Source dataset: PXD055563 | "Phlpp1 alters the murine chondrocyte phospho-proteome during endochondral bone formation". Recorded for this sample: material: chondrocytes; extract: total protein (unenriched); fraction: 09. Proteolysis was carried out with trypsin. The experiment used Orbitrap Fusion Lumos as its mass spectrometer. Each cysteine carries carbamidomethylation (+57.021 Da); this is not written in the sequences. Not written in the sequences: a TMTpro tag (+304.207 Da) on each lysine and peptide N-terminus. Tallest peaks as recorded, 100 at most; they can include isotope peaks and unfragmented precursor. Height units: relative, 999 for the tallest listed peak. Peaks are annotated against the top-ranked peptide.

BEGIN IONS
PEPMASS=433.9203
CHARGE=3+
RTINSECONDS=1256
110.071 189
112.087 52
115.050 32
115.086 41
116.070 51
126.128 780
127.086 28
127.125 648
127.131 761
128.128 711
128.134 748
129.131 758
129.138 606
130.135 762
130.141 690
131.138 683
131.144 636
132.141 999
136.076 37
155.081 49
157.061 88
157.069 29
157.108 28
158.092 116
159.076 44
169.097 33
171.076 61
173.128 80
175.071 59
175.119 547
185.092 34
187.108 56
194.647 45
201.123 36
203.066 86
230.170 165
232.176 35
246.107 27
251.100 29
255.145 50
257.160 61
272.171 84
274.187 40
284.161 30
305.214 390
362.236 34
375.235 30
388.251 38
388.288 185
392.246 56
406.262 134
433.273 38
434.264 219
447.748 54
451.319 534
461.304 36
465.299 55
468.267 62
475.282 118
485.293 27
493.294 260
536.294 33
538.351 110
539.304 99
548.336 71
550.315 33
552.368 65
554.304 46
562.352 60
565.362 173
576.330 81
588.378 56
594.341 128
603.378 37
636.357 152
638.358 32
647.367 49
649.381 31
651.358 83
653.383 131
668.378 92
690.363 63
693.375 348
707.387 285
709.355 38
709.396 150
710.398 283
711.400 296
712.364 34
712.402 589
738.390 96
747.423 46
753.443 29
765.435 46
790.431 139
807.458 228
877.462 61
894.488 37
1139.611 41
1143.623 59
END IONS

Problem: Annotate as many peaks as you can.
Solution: 112.087 imm(R-17), 126.128 tag reporter, 127.125 tag reporter, 127.131 tag reporter, 128.128 tag reporter, 128.134 tag reporter, 129.131 tag reporter, 129.138 tag reporter, 130.135 tag reporter, 130.141 tag reporter, 131.138 tag reporter, 131.144 tag reporter, 132.141 tag reporter, 157.108 y1-18, 158.092 y1-17, 175.119 y1, 255.145 y2-17, 272.171 y2, 305.214 cleaved tag, 406.262 b1, 447.748 y9^2+, 465.299 a2, 468.267 y4-17, 475.282 b2-18, 485.293 y4, 493.294 b2, 536.294 internal-PGPAGR, 539.304 y5-17, 562.352 a3, 636.357 y6-17, 647.367 b4, 653.383 y6, 693.375 y7-17, 710.398 y7, 790.431 y8-17, 807.458 y8, 877.462 y9-17, 894.488 y9

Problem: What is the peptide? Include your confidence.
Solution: TSPGPAGRPR - 0.99

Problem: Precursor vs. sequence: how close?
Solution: The m/z should be 433.9199 in theory, so the error is +0.8 ppm.

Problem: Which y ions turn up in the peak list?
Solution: y1, y2, y4, y6, y7, y8 and y9.